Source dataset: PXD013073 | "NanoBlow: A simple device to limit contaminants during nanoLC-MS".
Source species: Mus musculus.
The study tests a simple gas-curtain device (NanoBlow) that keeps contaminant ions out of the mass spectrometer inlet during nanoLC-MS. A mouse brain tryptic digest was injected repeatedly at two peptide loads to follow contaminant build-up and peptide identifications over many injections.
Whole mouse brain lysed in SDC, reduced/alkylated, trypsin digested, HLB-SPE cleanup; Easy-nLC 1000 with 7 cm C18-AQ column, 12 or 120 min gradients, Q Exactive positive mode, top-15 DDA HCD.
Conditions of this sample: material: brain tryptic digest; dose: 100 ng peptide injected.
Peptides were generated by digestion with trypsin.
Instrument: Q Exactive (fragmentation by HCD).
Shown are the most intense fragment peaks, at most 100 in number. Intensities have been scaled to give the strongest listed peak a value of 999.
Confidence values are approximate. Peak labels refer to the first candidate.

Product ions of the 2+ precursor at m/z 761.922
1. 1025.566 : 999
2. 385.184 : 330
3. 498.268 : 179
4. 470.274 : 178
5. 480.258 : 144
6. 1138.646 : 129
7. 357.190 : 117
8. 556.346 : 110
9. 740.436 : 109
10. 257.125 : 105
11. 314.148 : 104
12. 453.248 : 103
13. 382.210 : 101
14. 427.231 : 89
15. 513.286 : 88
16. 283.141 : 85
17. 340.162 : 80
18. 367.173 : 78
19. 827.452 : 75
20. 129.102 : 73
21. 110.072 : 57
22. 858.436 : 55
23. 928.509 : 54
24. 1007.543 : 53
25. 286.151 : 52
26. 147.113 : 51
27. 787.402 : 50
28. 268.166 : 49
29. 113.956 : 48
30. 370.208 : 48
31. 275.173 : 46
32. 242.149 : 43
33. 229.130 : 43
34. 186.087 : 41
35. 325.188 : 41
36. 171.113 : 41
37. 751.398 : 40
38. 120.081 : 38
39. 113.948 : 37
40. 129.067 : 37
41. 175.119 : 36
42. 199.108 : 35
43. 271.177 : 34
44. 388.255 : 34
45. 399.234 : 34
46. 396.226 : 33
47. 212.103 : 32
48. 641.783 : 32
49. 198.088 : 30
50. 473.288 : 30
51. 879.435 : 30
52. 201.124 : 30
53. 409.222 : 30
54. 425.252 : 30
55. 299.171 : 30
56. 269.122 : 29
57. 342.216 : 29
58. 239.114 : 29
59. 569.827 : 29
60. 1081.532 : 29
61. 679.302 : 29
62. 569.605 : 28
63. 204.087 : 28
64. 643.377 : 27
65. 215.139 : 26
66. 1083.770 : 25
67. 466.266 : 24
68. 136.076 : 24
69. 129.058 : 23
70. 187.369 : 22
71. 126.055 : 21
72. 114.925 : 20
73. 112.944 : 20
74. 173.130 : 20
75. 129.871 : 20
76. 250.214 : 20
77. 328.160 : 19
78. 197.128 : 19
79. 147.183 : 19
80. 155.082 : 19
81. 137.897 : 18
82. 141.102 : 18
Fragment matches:
m/z 147.113: y1
m/z 275.173: y3
m/z 388.255: y4
m/z 556.346: y6
m/z 643.377: y7
m/z 740.436: y8
m/z 827.452: y9
m/z 928.509: y10
m/z 1025.566: y11
m/z 513.286: y11++
m/z 1138.646: y12
m/z 569.827: y12++
m/z 129.067: b2
m/z 257.125: b4
m/z 314.148: b5
m/z 385.184: b6
m/z 498.268: b7
m/z 129.102: y1-H2O
m/z 201.124: y2-NH3
m/z 1007.543: y11-H2O
m/z 239.114: b4-H2O
m/z 367.173: b6-H2O
m/z 480.258: b7-H2O
m/z 229.130: a4
m/z 286.151: a5
m/z 357.190: a6
m/z 470.274: a7
m/z 171.113: int. LG
m/z 186.087: int. AGG
m/z 199.108: int. PT
m/z 242.149: int. GAL
m/z 299.171: int. GGAL
m/z 466.266: int. PSPAL
Likeliest peptide: GAAGGALPTSPSPALGAK
Certainty: 99%
Formula: C66H111N19O22 | Explained intensity: 66% | Source protein: Inactive phospholipase C-like protein 2 (Plcl2, Q8K394) | Organism: Mus musculus | Stretches of unproven order: G1-A2, A3-G4, P13-A14, G16-A17